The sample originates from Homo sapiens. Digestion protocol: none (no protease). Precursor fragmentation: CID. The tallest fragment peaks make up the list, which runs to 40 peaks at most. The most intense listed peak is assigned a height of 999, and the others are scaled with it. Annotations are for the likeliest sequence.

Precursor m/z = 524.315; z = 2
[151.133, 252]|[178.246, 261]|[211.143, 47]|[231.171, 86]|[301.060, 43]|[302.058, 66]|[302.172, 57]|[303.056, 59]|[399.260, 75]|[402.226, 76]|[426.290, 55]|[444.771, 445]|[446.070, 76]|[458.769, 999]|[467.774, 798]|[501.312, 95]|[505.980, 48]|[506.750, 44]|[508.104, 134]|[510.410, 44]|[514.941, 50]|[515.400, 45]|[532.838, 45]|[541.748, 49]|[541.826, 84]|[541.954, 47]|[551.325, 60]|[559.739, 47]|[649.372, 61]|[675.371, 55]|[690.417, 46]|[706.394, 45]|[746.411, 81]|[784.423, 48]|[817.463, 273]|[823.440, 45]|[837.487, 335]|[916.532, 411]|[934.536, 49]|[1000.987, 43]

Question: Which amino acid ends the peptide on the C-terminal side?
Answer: Leucine or isoleucine, L/I.

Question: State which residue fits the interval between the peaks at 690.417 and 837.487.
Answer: A difference of 147.070 is observed; it matches phenylalanine (F), residue mass 147.068.

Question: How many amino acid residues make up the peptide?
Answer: It has 9 residues.

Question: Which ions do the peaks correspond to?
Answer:
231.171	y2 +VL
399.260	y4 +PA
690.417	y6 +KY
837.487	y7 +F
934.536	y8 +P
467.774	y8++
211.143	b2 +LP
649.372	b5 +FKY
817.463	b7 +PA
916.532	b8 +V
458.769	b8++

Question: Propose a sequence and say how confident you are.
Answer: LPFKYPAVL - 99%